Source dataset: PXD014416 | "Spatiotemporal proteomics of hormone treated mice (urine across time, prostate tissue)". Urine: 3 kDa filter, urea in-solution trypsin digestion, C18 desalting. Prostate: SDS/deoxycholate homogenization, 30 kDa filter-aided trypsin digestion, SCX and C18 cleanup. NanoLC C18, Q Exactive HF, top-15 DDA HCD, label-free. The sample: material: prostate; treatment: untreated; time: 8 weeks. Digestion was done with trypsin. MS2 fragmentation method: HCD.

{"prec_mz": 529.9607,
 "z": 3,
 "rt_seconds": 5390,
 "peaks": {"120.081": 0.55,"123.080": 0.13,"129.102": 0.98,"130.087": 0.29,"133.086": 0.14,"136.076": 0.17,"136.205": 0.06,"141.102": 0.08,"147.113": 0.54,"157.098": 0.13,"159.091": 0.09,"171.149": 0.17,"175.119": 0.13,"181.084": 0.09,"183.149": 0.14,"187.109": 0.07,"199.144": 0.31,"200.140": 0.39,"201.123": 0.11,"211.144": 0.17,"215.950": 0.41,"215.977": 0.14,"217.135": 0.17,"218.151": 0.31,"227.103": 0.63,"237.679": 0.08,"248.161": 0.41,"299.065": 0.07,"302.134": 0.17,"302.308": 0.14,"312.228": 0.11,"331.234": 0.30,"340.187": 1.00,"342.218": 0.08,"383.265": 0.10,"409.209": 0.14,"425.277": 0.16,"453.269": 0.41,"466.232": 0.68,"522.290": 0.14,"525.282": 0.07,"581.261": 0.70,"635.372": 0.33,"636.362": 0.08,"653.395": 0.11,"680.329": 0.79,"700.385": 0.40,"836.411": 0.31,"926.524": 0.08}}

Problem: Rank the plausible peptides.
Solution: IPELLSVGVVDSMTK
Confidence: high
Other possibilities: none

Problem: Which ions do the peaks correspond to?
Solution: 340.19 b3; 129.10 y1-H2O; 680.33 y6; 581.26 y5; 466.23 y4; 227.10 internal PE; 147.11 y1; 248.16 y2; 453.27 b4; 635.37 b6-H2O; 199.14 internal VV; 836.41 y8; 130.09 y1-NH3; 171.15 internal VV-CO; 302.13 internal VDS; 211.14 b2; 425.28 a4; 183.15 a2; 157.10 internal VG; 201.12 internal LS; 653.40 b6; 187.11 internal SV